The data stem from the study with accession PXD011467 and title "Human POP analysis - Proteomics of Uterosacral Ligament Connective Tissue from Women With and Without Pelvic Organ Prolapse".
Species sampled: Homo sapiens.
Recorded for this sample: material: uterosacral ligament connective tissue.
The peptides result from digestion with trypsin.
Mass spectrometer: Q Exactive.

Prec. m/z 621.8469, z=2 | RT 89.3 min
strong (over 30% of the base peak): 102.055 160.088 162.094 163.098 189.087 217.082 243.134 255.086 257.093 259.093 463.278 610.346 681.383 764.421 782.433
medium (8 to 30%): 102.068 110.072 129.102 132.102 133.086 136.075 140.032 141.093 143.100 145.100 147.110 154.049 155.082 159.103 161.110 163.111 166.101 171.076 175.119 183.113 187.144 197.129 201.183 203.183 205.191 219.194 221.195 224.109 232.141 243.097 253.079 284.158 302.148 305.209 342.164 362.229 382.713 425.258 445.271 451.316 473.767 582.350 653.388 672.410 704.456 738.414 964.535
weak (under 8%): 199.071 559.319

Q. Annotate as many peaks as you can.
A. 132.102 -> y1 +L; 362.229 -> b1 +(itraq8)-G; 463.278 -> b2 +T; 610.346 -> b3 +F; 681.383 -> b4 +A; 782.433 -> b5 +T; 243.134 -> y2-H2O; 445.271 -> b2-H2O; 764.421 -> b5-H2O; 964.535 -> b7-H2O; 582.350 -> a3; 653.388 -> a4; 102.055 -> immonium E; 305.209 -> intact tag

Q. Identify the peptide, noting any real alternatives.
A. (itraq8)-GTFATLSEL (almost certain, 99%)

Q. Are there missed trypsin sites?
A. No missed cleavages.

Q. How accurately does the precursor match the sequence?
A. The expected m/z is 621.8478, making the error -1.4 ppm.